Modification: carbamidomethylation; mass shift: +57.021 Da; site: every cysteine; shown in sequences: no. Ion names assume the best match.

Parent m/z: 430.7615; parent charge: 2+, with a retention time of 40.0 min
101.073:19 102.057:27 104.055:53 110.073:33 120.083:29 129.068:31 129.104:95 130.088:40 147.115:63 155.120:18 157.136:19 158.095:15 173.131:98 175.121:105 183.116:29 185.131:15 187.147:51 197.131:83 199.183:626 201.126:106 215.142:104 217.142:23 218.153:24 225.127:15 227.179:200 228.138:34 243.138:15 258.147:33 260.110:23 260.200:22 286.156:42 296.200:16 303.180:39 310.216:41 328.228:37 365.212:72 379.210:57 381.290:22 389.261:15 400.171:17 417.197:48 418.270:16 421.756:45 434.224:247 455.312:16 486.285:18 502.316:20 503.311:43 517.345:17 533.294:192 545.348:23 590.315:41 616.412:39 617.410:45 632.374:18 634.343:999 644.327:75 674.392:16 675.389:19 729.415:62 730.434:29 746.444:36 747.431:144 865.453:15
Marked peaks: 175.12 y1; 303.18 y2; 434.22 y3; 533.29 y4; 634.34 y5; 747.43 y6; 227.18 b2; 328.23 b3; 158.10 y1-NH3; 286.16 y2-NH3; 417.20 y3-NH3; 729.42 y6-H2O; 365.21 y6-H2O²⁺; 310.22 b3-H2O; 199.18 a2; 421.76 precursor-H2O²⁺; 173.13 internal TV-CO; 183.12 internal TV-H2O; 187.15 internal LT-CO; 197.13 internal LT-H2O; 201.13 internal TV; 215.14 internal LT; 260.11 internal MQ; 101.07 Imm-Q; 104.06 Imm-M
Putative peptide: LLTVMQR (prob. 99%)
Theoretical neutral mass: 859.4950 Da
Precursor error: +15.7 ppm
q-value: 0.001
Protein: UvrABC system protein A (uvrA, A0A2X0SCH9)
Location: 870-876
Observed mass: 859.508 Da
Order not fixed by the main ion series: none

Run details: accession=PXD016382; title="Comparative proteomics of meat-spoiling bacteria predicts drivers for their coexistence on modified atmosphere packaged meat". Experimental condition: material: bacterial cells; medium: meat simulation medium; time: exponential growth phase. Protein digestion was performed with trypsin. Instrument: Q Exactive HF-X (fragmentation by HCD).